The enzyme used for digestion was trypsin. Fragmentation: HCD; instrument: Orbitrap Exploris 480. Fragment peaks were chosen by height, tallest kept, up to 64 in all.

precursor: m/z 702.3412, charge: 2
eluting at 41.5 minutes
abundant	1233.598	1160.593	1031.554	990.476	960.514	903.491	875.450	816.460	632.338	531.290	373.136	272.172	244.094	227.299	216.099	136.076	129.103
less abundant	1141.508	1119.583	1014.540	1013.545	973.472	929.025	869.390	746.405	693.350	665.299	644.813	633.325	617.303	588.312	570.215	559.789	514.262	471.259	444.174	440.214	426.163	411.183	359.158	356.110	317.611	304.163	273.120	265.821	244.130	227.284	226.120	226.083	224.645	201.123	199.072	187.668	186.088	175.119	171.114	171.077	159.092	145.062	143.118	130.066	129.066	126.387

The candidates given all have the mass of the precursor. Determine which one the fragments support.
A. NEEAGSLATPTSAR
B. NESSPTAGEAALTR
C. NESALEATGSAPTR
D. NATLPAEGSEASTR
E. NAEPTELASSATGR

Answer: A

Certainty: 0.99
Peak assignments:
175.119 → y1
531.290 → y5
632.338 → y6
816.460 → y8
903.491 → y9
960.514 → y10
1031.554 → y11
1160.593 → y12
244.094 → b2
373.136 → b3
444.174 → b4
514.262 → y5-NH3
1013.545 → y11-H2O
226.083 → b2-H2O
356.110 → b3-NH3
426.163 → b4-H2O
570.215 → b6-H2O
1141.508 → b12-NH3
216.099 → a2
129.066 → int(AG)
145.062 → int(GS)
201.123 → int(SL)
1014.540 → y11-H2O isotope